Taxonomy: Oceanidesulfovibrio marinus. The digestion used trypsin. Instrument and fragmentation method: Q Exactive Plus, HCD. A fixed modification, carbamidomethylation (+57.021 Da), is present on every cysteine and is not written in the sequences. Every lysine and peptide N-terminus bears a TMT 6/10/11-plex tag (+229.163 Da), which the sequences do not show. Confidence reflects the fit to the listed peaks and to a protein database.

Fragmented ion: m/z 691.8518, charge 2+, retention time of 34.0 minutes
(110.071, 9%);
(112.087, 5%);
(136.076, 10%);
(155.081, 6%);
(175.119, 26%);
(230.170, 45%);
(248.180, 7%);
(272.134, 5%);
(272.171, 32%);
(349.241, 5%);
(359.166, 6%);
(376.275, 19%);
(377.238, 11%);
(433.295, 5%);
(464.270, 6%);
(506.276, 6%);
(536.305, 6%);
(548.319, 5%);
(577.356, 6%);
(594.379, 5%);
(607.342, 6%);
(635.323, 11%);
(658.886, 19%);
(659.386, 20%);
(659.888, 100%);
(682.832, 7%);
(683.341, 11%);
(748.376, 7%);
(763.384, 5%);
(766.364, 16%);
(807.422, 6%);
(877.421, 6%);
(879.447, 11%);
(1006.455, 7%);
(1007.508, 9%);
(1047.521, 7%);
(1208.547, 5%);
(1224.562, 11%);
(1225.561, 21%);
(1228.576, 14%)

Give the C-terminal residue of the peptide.
R = arginine.

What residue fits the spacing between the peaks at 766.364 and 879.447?
gap=113.083; residue=leucine or isoleucine (L/I); residue mass=113.084

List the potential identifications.
FEEMLQSNR
Conf.: 99%

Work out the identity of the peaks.
175.119 is y(1); 748.376 is y(6); 877.421 is y(7); 1006.455 is y(8); 377.238 is b(1); 506.276 is b(2); 635.323 is b(3); 766.364 is b(4); 879.447 is b(5); 1007.508 is b(6); 272.134 is y(2)-NH3; 359.166 is y(3)-NH3; 349.241 is a(1); 683.341 is precursor-NH3++; 112.087 is immonium R-NH3; 230.170 is intact tag

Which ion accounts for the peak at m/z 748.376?
m/z 748.376: y(6), the last 6 residues (MLQSNR), charge 1+.

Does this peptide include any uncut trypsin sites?
No missed cleavages.

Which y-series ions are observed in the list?
y1, y6, y7 and y8.